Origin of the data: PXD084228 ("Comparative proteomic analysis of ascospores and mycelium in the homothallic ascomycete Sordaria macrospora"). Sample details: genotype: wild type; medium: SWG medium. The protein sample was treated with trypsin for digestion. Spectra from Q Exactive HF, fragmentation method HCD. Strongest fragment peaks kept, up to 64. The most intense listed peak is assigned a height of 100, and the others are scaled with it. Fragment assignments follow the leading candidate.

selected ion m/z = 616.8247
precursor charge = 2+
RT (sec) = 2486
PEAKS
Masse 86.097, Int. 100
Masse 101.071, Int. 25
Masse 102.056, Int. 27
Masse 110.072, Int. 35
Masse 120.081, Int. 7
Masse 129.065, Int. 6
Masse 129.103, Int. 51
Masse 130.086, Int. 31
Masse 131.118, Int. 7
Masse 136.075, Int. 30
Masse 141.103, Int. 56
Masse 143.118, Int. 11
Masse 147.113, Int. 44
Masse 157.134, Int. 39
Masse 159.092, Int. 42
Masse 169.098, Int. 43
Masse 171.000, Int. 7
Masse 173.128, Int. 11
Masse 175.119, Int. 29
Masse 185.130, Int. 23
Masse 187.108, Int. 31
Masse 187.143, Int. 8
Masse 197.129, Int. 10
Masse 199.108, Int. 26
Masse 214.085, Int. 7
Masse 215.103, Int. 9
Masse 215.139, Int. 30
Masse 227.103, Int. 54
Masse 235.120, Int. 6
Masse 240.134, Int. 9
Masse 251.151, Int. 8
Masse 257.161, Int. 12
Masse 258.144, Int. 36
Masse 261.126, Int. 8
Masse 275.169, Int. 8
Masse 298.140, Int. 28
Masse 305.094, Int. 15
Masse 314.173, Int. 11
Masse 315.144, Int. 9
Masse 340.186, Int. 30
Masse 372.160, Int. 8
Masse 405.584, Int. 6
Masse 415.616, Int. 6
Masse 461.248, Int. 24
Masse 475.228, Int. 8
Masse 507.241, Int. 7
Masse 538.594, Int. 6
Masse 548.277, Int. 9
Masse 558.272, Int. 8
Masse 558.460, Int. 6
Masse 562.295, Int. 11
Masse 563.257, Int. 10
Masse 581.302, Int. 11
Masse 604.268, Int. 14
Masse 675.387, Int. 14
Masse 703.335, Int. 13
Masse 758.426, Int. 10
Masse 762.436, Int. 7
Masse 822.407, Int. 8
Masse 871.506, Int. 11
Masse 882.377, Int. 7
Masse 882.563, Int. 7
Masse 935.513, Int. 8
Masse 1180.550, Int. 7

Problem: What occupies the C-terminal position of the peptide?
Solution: K (lysine).

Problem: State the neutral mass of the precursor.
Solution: First m/z − 1.00728, then × 2: 1231.635 Da.

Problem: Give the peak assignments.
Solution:
y1: 147.113
y2: 275.169
y3: 461.248
y4: 562.295
y5: 675.387
y6: 822.407
y7: 935.513
y9^2: 581.302
b2: 169.098
b3: 298.140
y1-H2O: 129.103
y1-NH3: 130.086
y2-H2O: 257.161
y2-NH3: 258.144
y7-CH4SO: 871.506
a2: 141.103
internal-PEI: 340.186
imm(L/I): 86.097
imm(Q): 101.071
imm(E): 102.056
imm(W): 159.092

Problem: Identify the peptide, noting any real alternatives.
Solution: APEIM[Oxidation]LTWQK
Match probability: 0.99

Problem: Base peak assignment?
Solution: The m/z 86.097 peak is imm(L/I), meaning the immonium ion of leucine or isoleucine.

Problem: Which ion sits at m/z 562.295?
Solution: m/z 562.295 is assigned as y4, that is, the last 4 residues (TWQK), charge 1+.